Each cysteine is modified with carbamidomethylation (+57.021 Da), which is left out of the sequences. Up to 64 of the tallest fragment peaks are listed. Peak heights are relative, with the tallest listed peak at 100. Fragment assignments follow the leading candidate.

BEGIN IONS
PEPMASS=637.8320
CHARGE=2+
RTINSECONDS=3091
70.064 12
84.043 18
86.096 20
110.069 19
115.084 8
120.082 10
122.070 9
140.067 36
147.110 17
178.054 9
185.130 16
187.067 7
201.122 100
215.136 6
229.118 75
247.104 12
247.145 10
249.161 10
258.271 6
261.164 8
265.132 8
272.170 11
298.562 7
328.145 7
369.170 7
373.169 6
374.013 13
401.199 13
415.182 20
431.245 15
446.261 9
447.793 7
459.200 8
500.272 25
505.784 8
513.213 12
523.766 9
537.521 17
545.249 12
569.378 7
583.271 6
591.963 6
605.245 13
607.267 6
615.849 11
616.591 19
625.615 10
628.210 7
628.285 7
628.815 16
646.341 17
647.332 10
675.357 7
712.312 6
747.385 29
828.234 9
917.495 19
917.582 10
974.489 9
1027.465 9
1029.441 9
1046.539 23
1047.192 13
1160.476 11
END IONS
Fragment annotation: 147.11 (y1+), 446.26 (y4+), 646.34 (y6+), 747.39 (y7+), 917.50 (y9+), 1046.54 (y10+), 523.77 (y10++), 229.12 (b2+), 415.18 (b4+), 201.12 (a2+), 628.82 (p-H2O++), 86.10 (immonium L/I)
Best hit: DIEGLTAEEAVK
How sure: good, 90%
Modified residues: none; Elemental formula: C54H91N13O22; Precursor mass error: +7.3 ppm; Cleavages seen: 7 of 11; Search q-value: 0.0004; Measured neutral mass: 1273.649 Da; Order not shown by the fragments: D1-I2, A7-E8, E9-V11

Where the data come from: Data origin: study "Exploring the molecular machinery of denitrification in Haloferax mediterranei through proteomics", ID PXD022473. Biological source: Haloferax mediterranei ATCC 33500. Conditions of this sample: strain: R-4 (ATCC 33500); material: membrane fraction (detergent micelles); genotype: wild type; treatment: anaerobic with 50 mM nitrate (denitrifying); time: 6 days anaerobic incubation; medium: 20% salt water with 0.5% yeast extract; extract: Triton X-100 solubilised membrane proteins; method: reversed-phase peptide LC, positive ESI QTOF, Auto MS/MS. Proteolytic enzyme: trypsin. Peptide fragmentation: CID.